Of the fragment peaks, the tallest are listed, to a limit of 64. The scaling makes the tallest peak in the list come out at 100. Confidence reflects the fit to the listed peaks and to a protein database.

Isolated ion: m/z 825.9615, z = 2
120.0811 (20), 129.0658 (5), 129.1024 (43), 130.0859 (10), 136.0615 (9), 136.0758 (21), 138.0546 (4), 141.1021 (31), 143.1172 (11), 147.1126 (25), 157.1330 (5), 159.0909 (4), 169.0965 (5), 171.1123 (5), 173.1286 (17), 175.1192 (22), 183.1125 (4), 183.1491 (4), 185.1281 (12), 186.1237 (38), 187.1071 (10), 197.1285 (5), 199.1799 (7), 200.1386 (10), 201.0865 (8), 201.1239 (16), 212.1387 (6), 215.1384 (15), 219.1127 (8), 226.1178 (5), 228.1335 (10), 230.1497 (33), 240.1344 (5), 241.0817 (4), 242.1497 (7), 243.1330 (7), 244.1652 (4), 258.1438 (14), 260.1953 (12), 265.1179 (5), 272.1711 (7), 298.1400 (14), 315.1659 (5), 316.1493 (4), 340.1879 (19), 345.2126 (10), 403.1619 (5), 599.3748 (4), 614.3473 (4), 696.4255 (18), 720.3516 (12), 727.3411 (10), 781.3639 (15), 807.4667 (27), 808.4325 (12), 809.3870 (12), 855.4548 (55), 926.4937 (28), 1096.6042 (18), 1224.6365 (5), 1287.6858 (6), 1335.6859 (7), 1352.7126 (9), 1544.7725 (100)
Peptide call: K[Carbamidomethyl]LQQGIAPSGPAGELK, probability 0.45 / [Carbamidomethyl]-KLQQGIAPSGPAGELK, probability 0.45
Taxon: Mus musculus
Fragment assignments (top candidate): 129.1024 = y1-H2O, 130.0859 = y1-NH3, 147.1126 = y1, 260.1953 = y2, 614.3473 = y6, 855.4548 = y9, 926.4937 = y10, 1096.6042 = y12, 1224.6365 = y13, 1335.6859 = y14-NH3, 1352.7126 = y14

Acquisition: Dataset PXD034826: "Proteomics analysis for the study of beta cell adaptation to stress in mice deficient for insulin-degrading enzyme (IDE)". The sample was sourced from Mus musculus. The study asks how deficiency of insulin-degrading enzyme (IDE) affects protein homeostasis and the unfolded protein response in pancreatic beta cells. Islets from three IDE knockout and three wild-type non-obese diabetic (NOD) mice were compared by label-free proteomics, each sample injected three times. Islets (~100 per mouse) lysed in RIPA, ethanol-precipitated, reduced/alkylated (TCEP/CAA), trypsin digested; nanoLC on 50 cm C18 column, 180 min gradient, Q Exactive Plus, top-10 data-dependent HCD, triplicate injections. Proteolysis: trypsin. The software merged each recognised isotope cluster into one peak at charge 1.